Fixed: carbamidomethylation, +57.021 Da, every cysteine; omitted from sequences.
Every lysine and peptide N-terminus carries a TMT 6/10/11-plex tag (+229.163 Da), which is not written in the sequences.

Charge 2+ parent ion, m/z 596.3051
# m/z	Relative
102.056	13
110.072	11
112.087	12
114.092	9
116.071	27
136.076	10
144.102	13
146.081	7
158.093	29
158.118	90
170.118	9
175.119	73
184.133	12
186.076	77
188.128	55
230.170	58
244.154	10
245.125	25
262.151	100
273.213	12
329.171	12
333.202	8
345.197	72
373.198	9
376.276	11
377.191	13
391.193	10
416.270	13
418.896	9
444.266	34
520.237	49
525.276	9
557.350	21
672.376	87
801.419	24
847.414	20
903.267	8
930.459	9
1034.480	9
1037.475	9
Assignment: DVLDEESR
Certainty: high
Modifications: only the fixed ones | Elemental formula: C46[13C]4H83N12[15N]O20 | Calculated mass: 1190.5982 Da | Error: -2.1 ppm | Bond coverage: 7 of 7 | Source protein: Sorting nexin-16 (Snx16, Q8C080) | Protein positions: 306-313 | Protein's organism: Mus musculus | Precursor neutral mass: 1190.596 Da
Peak annotations: 175.119: y1 | 262.151: y2 | 391.193: y3 | 520.237: y4 | 847.414: y7 | 345.197: b1 | 444.266: b2 | 557.350: b3 | 672.376: b4 | 801.419: b5 | 930.459: b6 | 158.093: y1-NH3 | 245.125: y2-NH3 | 416.270: a2 | 102.056: immonium E | 112.087: immonium R-NH3 | 230.170: tag ion

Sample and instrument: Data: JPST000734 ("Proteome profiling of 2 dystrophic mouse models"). The sample originates from Mus musculus. Conditions of this sample: strain: C57BL/6 background; material: tibialis anterior muscle; health: mixed: healthy and Duchenne muscular dystrophy models; time: 80 weeks of age; multiplexed genotypes: wild type, mdx, mdx52 (3 mice each); fraction: IEF fraction 07. The digesting enzyme was trypsin. Mass spectrometer: Q Exactive. Fragmentation method: HCD.